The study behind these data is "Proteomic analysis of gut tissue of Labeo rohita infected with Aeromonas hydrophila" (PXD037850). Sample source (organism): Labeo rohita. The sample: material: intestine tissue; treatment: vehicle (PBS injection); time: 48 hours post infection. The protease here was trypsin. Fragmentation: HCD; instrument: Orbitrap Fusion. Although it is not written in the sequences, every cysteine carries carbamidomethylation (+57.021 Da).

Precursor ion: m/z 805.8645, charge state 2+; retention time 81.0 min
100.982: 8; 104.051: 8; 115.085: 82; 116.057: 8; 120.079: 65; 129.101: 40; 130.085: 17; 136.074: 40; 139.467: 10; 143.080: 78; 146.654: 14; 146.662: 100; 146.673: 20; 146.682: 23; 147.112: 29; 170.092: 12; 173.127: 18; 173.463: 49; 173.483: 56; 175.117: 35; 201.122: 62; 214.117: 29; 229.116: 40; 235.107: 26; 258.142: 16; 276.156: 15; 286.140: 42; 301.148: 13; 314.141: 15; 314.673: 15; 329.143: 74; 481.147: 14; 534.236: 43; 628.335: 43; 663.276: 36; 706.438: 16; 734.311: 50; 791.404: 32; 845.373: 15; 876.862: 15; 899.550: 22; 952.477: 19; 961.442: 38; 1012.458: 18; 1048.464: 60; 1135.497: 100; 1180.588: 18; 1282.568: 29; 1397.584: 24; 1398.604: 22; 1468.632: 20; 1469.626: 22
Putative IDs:
  [+43.0058]-VADFSSNLAEEEEK - 85%
PTMs: carbamylation on the N-terminus
Share of listed intensity explained: 53%
Bonds covered: 11 of 13
Protein match: Myosin-11-like isoform X1 (ROHU_015601, A0A498NNZ3)
Position in protein: 884-897
Stretches of unproven order: N7-L8
Matched peaks:
y(1)	147.112
y(2)	276.156
y(4)	534.236
y(5)	663.276
y(6)	734.311
y(8)	961.442
y(9)	1048.464
y(10)	1135.497
y(11)	1282.568
y(12)	1397.584
y(13)	1468.632
b(1)	143.080
b(2)	214.117
b(3)	329.143
y(1)-H2O	129.101
y(1)-NH3	130.085
y(2)-H2O	258.142
a(1)	115.085
a(3)	301.148
FS internal	235.107
imm(F)	120.079
y(13) M+1	1469.626